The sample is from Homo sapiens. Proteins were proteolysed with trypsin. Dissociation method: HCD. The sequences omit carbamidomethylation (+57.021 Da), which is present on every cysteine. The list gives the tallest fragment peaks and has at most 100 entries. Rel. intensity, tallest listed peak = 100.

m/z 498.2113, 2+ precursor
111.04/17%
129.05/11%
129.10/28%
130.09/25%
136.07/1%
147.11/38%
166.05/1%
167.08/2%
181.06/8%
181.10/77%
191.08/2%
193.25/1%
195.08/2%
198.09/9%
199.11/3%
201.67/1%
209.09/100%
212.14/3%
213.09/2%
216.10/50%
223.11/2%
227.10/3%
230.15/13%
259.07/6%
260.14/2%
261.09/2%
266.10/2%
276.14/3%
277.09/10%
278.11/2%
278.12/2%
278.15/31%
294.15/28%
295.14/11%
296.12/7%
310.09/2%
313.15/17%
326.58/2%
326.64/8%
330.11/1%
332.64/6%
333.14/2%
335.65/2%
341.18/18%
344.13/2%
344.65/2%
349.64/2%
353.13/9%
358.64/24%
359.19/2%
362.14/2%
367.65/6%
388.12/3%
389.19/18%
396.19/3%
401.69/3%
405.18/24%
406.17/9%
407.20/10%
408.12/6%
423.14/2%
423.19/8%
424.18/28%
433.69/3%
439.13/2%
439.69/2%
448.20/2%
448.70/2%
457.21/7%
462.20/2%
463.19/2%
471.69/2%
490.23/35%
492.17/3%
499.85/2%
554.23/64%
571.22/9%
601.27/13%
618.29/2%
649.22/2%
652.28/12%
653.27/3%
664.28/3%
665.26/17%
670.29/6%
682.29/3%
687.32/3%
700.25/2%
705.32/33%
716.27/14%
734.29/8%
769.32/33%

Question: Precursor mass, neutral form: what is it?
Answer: Multiplying (m/z − 1.00728) by 2 gives a neutral mass of 994.408 Da.

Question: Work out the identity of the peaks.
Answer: y1-H2O 129.10, y1-NH3 130.09, y1 147.11, a2 199.11, b2-H2O 209.09, b2 227.10, y2-H2O 260.14, y2 278.15, PSQ-H2O internal 295.14, b3-H2O 296.12, PSQ internal 313.15, y5-H2O(2+) 332.64, y5-NH3(2+) 333.14, y3-H2O 389.19, y7-CH4SO(2+) 401.69, y3 407.20, M(+15.99)EM internal 408.12, b4-H2O 424.18, y7(2+) 433.69, y4-CH4SO 490.23, SQM(+15.99)E internal 492.17, y4 554.23, b5-H2O 571.22, y5-CH4SO 618.29, y5-H2O 664.28, y5-NH3 665.26, y5 682.29, b6-H2O 700.25, y6-CH4SO 705.32, y6 769.32

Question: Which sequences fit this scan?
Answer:
1. EPSQM(+15.99)EMK (confidence 85%)
2. EPSQMEM(+15.99)K (confidence 10%)
The fragments leave the site open.

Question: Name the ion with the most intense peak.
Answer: Ion: b2-H2O. m/z: 209.09. Corresponds to the first 2 residues (EP), charge 1+ after loss of water.